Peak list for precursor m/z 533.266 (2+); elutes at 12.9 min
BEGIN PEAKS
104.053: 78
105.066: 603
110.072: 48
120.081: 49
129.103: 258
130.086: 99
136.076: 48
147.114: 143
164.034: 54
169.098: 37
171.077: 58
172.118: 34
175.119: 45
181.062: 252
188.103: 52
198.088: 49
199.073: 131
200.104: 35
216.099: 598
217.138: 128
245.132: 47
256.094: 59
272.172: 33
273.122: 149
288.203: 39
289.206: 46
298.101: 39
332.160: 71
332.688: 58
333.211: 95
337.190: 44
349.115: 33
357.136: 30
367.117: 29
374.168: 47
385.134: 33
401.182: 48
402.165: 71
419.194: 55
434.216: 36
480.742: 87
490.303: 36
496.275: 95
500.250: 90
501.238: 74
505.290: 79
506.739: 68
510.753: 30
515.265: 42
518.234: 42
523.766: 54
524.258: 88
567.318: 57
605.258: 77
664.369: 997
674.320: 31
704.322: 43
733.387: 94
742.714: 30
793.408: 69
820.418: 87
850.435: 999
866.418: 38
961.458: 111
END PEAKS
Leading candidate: SQGEPAYSVK, very high, 99%
Mods: none; Theoretical neutral mass: 1064.5138 Da; Intensity explained: 63%; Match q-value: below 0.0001
Fragment ions:
* 147.114 = y1
* 333.211 = y3
* 496.275 = y4
* 567.318 = y5
* 664.369 = y6
* 332.688 = y6++
* 793.408 = y7
* 850.435 = y8
* 216.099 = b2
* 273.122 = b3
* 402.165 = b4
* 129.103 = y1-H2O
* 130.086 = y1-NH3
* 961.458 = y9-NH3
* 480.742 = y9-H2O++
* 198.088 = b2-H2O
* 199.073 = b2-NH3
* 256.094 = b3-NH3
* 385.134 = b4-NH3
* 188.103 = a2
* 374.168 = a4
* 524.258 = precursor-H2O++
* 169.098 = int PA
* 332.160 = int PAY
* 419.194 = int PAYS
* 136.076 = imm(Y)

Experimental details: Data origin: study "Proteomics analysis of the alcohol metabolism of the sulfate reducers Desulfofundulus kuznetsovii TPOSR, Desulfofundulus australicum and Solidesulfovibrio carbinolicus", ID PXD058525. Sample details: material: cells; genotype: wild type; treatment: electron donor: methanol; dose: 20 mM; medium: sulfate basal medium with cobalt and vitamin B12; time: mid-exponential phase. enzyme=trypsin. Spectra were recorded on Orbitrap Exploris 480 using HCD fragmentation.